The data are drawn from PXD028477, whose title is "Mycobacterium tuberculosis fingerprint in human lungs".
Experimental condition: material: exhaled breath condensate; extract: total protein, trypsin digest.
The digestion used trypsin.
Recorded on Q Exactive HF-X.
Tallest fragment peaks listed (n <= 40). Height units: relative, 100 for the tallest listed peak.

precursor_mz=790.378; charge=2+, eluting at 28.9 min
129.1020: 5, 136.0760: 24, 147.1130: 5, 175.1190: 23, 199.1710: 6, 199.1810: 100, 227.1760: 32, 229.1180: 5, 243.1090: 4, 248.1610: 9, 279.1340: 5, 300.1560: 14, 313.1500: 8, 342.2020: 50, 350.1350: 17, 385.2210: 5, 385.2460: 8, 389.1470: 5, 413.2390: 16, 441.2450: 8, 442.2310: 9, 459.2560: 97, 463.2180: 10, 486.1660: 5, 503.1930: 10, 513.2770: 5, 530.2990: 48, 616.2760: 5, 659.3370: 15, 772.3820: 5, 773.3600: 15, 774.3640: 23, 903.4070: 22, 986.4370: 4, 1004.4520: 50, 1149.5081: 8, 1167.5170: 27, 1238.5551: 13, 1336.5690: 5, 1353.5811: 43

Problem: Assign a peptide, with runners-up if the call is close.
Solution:
1) LIDAYTEDEAPNTK: 0.99

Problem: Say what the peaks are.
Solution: 129.1020 = y1-H2O; 136.0760 = imm Y; 147.1130 = y1; 199.1810 = a2; 227.1760 = b2; 229.1180 = internal-ID; 248.1610 = y2; 300.1560 = internal-IDA; 313.1500 = internal-PNT; 342.2020 = b3; 350.1350 = internal-DAY; 385.2460 = a4; 413.2390 = b4; 441.2450 = y4-H2O; 442.2310 = y4-NH3; 459.2560 = y4; 463.2180 = internal-IDAY; 530.2990 = y5; 659.3370 = y6; 774.3640 = y7; 903.4070 = y8; 986.4370 = y9-H2O; 1004.4520 = y9; 1149.5081 = y10-H2O; 1167.5170 = y10; 1238.5551 = y11; 1353.5811 = y12

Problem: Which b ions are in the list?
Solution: b2, b3 and b4.

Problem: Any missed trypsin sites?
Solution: The peptide contains none.

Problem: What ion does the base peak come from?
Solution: You are looking at a2 at m/z 199.1810, which corresponds to the first 2 residues (LI), charge 1+, minus CO.

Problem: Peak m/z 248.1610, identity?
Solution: That's y2 at m/z 248.1610, in other words the last 2 residues (TK), charge 1+.